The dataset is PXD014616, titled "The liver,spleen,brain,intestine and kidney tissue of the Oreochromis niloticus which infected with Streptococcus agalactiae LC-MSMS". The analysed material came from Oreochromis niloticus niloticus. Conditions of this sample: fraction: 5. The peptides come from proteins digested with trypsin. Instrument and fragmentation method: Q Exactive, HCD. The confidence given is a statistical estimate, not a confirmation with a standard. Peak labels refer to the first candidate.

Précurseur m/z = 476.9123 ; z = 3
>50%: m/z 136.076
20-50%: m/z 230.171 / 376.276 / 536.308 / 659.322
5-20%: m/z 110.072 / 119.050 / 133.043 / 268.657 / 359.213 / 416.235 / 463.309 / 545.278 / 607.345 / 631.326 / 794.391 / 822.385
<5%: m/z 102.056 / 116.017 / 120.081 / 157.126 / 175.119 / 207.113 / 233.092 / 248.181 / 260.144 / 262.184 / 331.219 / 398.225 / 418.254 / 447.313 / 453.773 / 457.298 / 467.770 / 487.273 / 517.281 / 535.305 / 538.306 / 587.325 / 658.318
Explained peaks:
m/z 102.056: Imm-E
m/z 133.043: Imm-C(cam)
m/z 136.076: Imm-Y
m/z 230.171: cleaved tag
m/z 260.144: y2-NH3++
m/z 268.657: y2++
m/z 331.219: a1+
m/z 359.213: b1+
m/z 376.276: y1+
m/z 398.225: b2-H2O+
m/z 416.235: b2+
m/z 517.281: a3+
m/z 536.308: y2+
m/z 545.278: b3+
m/z 607.345: y3+
m/z 631.326: a4+
m/z 659.322: b4+
m/z 794.391: a5+
m/z 822.385: b5+
Top candidate: (+229.16)-EGENYAC(+57.02)K(+229.16), near certain
Modified residues: a TMT 6/10/11-plex tag on the N-terminus, carbamidomethylation on C7 and a TMT 6/10/11-plex tag on K8
Matched intensity: 81%
Backbone bonds with an ion: 7 of 7
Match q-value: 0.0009
Species: Oreochromis niloticus
Precursor neutral mass: 1427.715 Da
Residues the ladder does not order: none